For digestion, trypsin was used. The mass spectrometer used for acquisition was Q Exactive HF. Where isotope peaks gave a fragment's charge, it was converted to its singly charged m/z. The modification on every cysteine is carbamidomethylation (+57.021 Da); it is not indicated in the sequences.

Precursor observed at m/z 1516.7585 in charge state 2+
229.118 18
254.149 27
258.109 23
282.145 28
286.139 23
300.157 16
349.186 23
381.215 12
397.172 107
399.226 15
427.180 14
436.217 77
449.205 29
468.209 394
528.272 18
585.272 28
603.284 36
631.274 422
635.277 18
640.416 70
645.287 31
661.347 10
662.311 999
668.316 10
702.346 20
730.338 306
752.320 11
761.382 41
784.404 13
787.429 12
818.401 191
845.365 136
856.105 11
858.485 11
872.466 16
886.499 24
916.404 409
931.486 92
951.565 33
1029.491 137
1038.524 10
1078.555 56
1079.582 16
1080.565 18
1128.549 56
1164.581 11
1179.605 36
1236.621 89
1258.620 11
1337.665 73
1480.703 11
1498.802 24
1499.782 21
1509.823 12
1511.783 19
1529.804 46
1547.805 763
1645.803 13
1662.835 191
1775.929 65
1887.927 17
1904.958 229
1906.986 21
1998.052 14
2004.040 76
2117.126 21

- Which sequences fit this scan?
  [-17.0265]-QVADAYVDALVELDPITGTFLGVPESSSR (0.99)

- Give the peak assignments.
  - 229.118: int. VE
- 254.149: a3
- 258.109: int. ADA
- 282.145: b3
- 286.139: int. VAD
- 300.157: int. DAL
- 349.186: y3
- 397.172: b4
- 399.226: int. VDAL
- 436.217: y4
- 449.205: int. DAYV
- 468.209: b5
- 631.274: b6
- 645.287: y6-NH3
- 662.311: y6
- 702.346: a7
- 730.338: b7
- 761.382: y7
- 818.401: y8
- 845.365: b8
- 916.404: b9
- 931.486: y9
- 1029.491: b10
- 1078.555: y10
- 1128.549: b11
- 1179.605: y11
- 1236.621: y12
- 1337.665: y13
- 1529.804: y15-H2O
- 1547.805: y15
- 1645.803: y16-NH3
- 1662.835: y16
- 1775.929: y17
- 1887.927: y18-NH3
- 1904.958: y18
- 2004.040: y19
- 2117.126: y20

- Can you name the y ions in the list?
  y3, y4, y6, y7, y8, y9, y10, y11, y12, y13, y15, y16, y17, y18, y19 and y20.

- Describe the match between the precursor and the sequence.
  The calculated m/z equals 1516.7586; accordingly, the error equals -0.1 ppm.

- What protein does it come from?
  DUF885 domain-containing protein (SRIMR7_37235, A0ABY3ZEA7), residues 15 to 43.

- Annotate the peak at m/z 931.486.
  For m/z 931.486, the assignment is y9: the last 9 residues (LGVPESSSR), charge 1+.